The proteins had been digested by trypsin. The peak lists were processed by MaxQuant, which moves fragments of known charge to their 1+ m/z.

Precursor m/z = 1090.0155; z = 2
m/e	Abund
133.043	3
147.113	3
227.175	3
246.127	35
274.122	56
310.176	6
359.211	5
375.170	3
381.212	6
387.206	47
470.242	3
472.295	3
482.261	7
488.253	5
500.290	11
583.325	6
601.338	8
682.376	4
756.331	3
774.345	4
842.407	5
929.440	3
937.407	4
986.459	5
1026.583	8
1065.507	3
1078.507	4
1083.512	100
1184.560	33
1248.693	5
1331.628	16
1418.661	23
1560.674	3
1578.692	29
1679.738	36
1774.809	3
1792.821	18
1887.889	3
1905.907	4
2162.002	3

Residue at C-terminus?
K = lysine.

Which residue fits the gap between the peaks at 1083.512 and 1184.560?
The residue mass of threonine (T) is 101.048, which matches the gap of 101.048.

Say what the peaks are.
147.11,y1 +K
310.18,y2 +Y
381.21,y3 +A
482.26,y4 +T
682.38,y6 +SL
842.41,y7 +C[Carbamidomethyl]
929.44,y8 +S
986.46,y9 +G
1083.51,y10 +P
1184.56,y11 +T
1331.63,y12 +F
1418.66,y13 +S
1578.69,y14 +C[Carbamidomethyl]
1679.74,y15 +T
1792.82,y16 +L
1905.91,y17 +I
274.12,b2 +C[Carbamidomethyl]I
387.21,b3 +I
500.29,b4 +L
601.34,b5 +T
1065.51,y10-H2O
1560.67,y14-H2O
1774.81,y16-H2O
1887.89,y17-H2O
583.33,b5-H2O
1078.51,b9-H2O
133.04,a1
246.13,a2
359.21,a3
472.30,a4
227.18,internal II
375.17,internal LTC[Carbamidomethyl]
488.25,internal ILTC[Carbamidomethyl]

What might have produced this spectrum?
C[Carbamidomethyl]IILTC[Carbamidomethyl]SFTPGSC[Carbamidomethyl]SLTAYK (0.99)

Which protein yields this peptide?
Pre-mRNA-processing-splicing factor 8-like (LOC104226961, A0A1U7WJD8, Nicotiana sylvestris), residues 2271 to 2289; number of other genes with the same peptide: 5.

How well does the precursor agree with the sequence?
A theoretical m/z of 1090.0152 puts the error at +0.2 ppm.

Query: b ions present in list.
b2, b3, b4 and b5.

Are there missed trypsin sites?
None were missed.